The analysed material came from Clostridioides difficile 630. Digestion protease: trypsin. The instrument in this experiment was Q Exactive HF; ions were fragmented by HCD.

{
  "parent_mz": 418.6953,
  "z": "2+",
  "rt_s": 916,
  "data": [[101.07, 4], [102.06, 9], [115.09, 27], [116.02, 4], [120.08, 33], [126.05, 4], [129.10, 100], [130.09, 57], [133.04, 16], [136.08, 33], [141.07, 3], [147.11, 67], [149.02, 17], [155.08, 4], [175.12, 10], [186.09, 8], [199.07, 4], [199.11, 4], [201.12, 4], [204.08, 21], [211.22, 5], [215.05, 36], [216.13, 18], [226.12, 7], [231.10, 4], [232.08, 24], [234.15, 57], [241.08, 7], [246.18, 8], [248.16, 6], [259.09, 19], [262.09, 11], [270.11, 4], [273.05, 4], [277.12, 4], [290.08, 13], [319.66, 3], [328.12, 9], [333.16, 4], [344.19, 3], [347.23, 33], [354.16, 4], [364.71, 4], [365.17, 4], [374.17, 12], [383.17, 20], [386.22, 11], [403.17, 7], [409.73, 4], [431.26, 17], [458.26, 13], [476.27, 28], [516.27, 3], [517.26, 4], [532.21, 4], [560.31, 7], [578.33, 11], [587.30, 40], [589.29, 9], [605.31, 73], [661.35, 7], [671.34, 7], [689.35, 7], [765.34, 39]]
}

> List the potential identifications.
AC(cam)EELSK (confidence 0.99)

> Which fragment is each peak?
147.11: y1; 234.15: y2; 347.23: y3; 476.27: y4; 605.31: y5; 765.34: y6; 383.17: y6²⁺; 232.08: b2; 129.10: y1-H2O; 130.09: y1-NH3; 216.13: y2-H2O; 458.26: y4-H2O; 587.30: y5-H2O; 374.17: y6-H2O²⁺; 204.08: a2; 201.12: internal-LS; 231.10: internal-EE-CO; 241.08: internal-EE-H2O; 259.09: internal-EE; 262.09: internal-C(cam)E-CO; 290.08: internal-C(cam)E; 532.21: internal-C(cam)EEL; 102.06: immonium E; 133.04: immonium C(cam)

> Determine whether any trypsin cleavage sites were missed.
None present.

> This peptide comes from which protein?
inorganic diphosphatase (ppaC, Q18D73), residues 392 to 398.

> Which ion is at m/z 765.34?
The peak at m/z 765.34 is the ion y6, which here means the last 6 residues (CEELSK), charge 1+.

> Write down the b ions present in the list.
b2.